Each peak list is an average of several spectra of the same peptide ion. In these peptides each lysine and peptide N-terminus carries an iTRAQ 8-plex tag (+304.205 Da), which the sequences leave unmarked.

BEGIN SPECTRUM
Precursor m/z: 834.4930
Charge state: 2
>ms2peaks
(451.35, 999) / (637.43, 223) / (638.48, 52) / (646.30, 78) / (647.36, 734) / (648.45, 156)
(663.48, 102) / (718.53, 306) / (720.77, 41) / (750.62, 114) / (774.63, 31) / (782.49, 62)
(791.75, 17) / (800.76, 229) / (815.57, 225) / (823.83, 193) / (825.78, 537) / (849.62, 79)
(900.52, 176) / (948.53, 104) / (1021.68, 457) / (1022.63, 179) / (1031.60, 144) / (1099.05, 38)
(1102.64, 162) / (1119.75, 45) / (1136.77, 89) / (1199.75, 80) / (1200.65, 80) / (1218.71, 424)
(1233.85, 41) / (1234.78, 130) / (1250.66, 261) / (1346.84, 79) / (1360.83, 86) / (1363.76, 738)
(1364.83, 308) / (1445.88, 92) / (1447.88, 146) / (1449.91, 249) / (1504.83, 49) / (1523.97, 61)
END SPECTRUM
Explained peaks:
* 451.35 = y1
* 637.43 = y3
* 750.62 = y4
* 1021.68 = y7
* 1136.77 = y8
* 1250.66 = y9
* 647.36 = b3
* 718.53 = b4
* 1031.60 = b7
* 1102.64 = b8
* 1119.75 = y8-NH3
* 900.52 = b6-H2O
* 1199.75 = b9-H2O
* 1200.65 = b9-NH3
* 825.78 = prec-H2O 2+
* 638.48 = y3 13C
* 648.45 = b3 13C
* 1022.63 = y7 13C
Call: LNDALSIADK
Assignment confidence: 99%
Mods: only the fixed ones; Molecular formula: C59[13C]14H126N18[15N]2O23; Theoretical neutral mass: 1666.9715 Da; Bonds covered: 8 of 9; From protein: Alanine--tRNA ligase, chloroplastic/mitochondrial (EMB86, Q9FFC7); Protein positions: 455-464; Protein's organism: Arabidopsis thaliana; Order taken from the database: L5-S6

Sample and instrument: Source organism: Arabidopsis thaliana. The fragments were produced by CID. The fragment scans are low resolution (about ±0.5 m/z).